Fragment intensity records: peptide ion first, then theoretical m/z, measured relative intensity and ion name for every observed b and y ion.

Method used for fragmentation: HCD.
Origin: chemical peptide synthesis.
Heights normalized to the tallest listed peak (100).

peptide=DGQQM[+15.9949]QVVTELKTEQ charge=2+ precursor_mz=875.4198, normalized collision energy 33
147.076 44 y1
173.056 21 b2
301.114 59 b3
377.167 17 y3
429.173 35 b4
505.262 100 y4
576.208 30 b5
618.346 53 y5
704.267 21 b6
747.388 20 y6
803.335 31 b7
848.436 49 y7
902.404 9 b8
947.504 40 y8
1046.573 14 y9
1174.631 9 y10
1321.667 5 y11

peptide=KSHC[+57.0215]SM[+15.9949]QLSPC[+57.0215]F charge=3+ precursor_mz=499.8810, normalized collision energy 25
166.086 69 y1
326.117 5 y2
423.170 14 y3
438.179 8 b7²⁺
494.721 23 b8²⁺
538.237 100 b9²⁺
586.763 25 b10²⁺
666.778 40 b11²⁺
988.434 4 b8
1075.466 20 b9

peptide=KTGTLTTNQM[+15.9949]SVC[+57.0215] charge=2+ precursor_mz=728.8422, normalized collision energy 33
179.048 100 y1
230.150 3 b2
278.117 22 y2
287.171 1 b3
352.203 1 b7²⁺
365.149 3 y3
388.219 4 b4
409.224 2 b8²⁺
473.254 8 b9²⁺
501.303 10 b5
512.184 2 y4
546.771 8 b10²⁺
590.287 2 b11²⁺
602.351 9 b6
640.243 1 y5
703.398 5 b7
754.286 1 y6
817.441 7 b8
945.500 9 b9
1092.535 2 b10
1179.567 3 b11
1278.636 2 b12

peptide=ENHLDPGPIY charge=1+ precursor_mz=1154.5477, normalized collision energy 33
381.152 75 b3
392.218 22 y3
449.239 14 y4
494.236 27 b4
546.292 84 y5
609.263 100 b5
661.319 21 y6
706.315 3 b6
763.337 12 b7
911.462 11 y8
973.474 8 b9
1025.505 2 y9

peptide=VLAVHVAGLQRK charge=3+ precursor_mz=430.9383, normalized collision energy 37
147.113 3 y1
213.160 12 b2
216.140 1 y3²⁺
260.666 1 b5²⁺
284.197 3 b3
301.193 2 y5²⁺
303.214 3 y2
336.711 1 y6²⁺
383.265 1 b4
386.245 2 y7²⁺
431.272 6 y3
454.775 32 y8²⁺
504.309 4 y9²⁺
520.324 5 b5
539.828 6 y10²⁺
596.370 3 y11²⁺
601.378 27 y5
672.415 100 y6
771.484 62 y7
908.542 16 y8
1007.611 2 y9
1078.648 1 y10

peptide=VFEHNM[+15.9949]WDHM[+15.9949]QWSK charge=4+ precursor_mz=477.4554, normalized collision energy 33
147.113 100 y1
234.145 81 y2
247.144 17 b2
257.126 3 b4²⁺
314.148 7 b5²⁺
376.187 3 b3
416.692 39 y6²⁺
420.224 33 y3
474.206 8 y7²⁺
511.212 63 y11³⁺
548.283 11 y4
554.226 15 y12³⁺
567.245 14 y8²⁺
603.249 62 y13³⁺
640.763 8 y9²⁺
680.266 4 b10²⁺
695.318 31 y5
697.784 28 y10²⁺
766.314 28 y11²⁺
832.377 18 y6
947.404 8 y7
1133.483 6 y8

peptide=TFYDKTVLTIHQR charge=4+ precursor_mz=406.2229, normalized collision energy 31
175.119 77 y1
220.622 40 y3²⁺
249.123 14 b2
277.164 14 y4²⁺
303.178 36 y2
327.688 17 y5²⁺
384.230 34 y6²⁺
404.235 9 y10³⁺
433.764 9 y7²⁺
440.236 100 y3
458.589 25 y11³⁺
484.288 15 y8²⁺
507.612 8 y12³⁺
548.335 17 y9²⁺
553.320 49 y4
605.849 21 y10²⁺
654.368 89 y5
687.380 5 y11²⁺
767.452 50 y6
866.521 19 y7
967.568 16 y8

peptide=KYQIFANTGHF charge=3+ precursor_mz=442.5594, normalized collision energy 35
166.086 15 y1
210.616 3 b3²⁺
231.111 2 y4²⁺
288.132 1 y5²⁺
292.166 15 b2
303.145 76 y2
360.167 34 y3
376.211 2 b6²⁺
397.185 1 y7²⁺
420.224 63 b3
461.214 26 y4
533.308 100 b4
575.257 31 y5
646.294 33 y6
680.377 15 b5
751.414 4 b6
793.363 5 y7

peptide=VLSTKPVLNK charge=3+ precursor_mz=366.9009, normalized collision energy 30
147.113 22 y1
213.160 15 b2
261.156 29 y2
285.684 6 y5²⁺
349.732 12 y6²⁺
374.240 25 y3
400.255 4 y7²⁺
443.771 40 y8²⁺
473.308 7 y4
500.314 15 y9²⁺
570.361 100 y5
626.387 6 b6
698.456 14 y6
799.504 7 y7
886.536 7 y8

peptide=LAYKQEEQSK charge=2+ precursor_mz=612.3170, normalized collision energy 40
147.113 75 y1
185.128 68 b2
234.145 98 y2
362.203 23 y3
438.725 27 y7²⁺
491.246 36 y4
520.256 17 y8²⁺
555.775 24 y9²⁺
620.289 74 y5
748.347 100 y6
876.442 98 y7
1039.505 76 y8

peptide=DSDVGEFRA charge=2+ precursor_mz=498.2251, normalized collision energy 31
203.066 15 b2
318.093 35 b3
393.224 23 y3
522.267 8 y4
579.289 100 y5
678.357 28 y6
793.384 29 y7

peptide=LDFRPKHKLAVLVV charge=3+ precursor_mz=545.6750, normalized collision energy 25
118.086 30 y1
217.155 17 y2
229.118 2 b2
330.239 1 y3
439.795 1 y8²⁺
511.798 1 b8²⁺
532.288 1 b4
568.340 1 b9²⁺
603.859 2 b10²⁺
653.393 18 b11²⁺
703.953 4 y12²⁺
709.935 100 b12²⁺
757.436 2 b6
759.469 94 b13²⁺
761.467 2 y13²⁺
894.494 1 b7

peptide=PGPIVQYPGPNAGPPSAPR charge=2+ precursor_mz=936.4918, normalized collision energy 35
155.081 14 b2
175.119 14 y1
252.134 12 b3
365.218 30 b4
464.287 19 b5
592.345 10 b6
624.346 8 y6
681.368 6 y7
755.409 7 b7
1020.522 10 y11
1117.575 100 y12
1280.638 26 y13
1408.697 28 y14
1507.765 20 y15

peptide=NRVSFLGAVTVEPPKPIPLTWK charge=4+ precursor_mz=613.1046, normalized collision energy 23
147.113 4 y1
359.206 5 b6²⁺
387.716 6 b7²⁺
423.235 14 b8²⁺
472.769 9 b9²⁺
502.629 3 y13³⁺
523.293 7 b10²⁺
535.652 14 y14³⁺
547.324 3 y4
588.861 19 y10²⁺
604.320 36 b5
616.033 4 y17³⁺
644.377 7 y5
653.382 15 y11²⁺
702.916 29 y12²⁺
717.404 25 b6
753.440 100 y13²⁺
774.426 15 b7
802.974 41 y14²⁺
838.493 10 y15²⁺
845.463 27 b8
867.003 46 y16²⁺